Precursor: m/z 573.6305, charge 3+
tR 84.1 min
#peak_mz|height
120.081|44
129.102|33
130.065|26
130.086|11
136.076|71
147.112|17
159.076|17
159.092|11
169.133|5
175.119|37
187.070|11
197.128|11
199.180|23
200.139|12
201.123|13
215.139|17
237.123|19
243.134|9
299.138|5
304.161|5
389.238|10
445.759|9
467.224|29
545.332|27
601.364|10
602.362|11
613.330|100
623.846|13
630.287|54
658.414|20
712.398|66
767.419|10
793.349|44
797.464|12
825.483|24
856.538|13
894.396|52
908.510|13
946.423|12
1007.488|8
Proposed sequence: RDLLDVLTYYYER
Confidence: 0.99
Elemental formula: C79H119N19O24; Calculated mass: 1717.8675 Da; Source protein: Uncharacterized protein (A0A7M7TCT7); Location: 461-473; Species: Nasonia vitripennis; Order not shown by the fragments: R1-D5
Annotation: 136.076: imm Y, 175.119: y1, 197.128: int(LT-H2O), 215.139: int(LT), 304.161: y2, 467.224: y3, 613.330: b5, 630.287: y4, 712.398: b6, 793.349: y5, 825.483: b7, 894.396: y6, 1007.488: y7

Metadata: The specimen is from Nasonia vitripennis. Proteolysis was carried out with trypsin. Analysis was carried out on Q Exactive HF.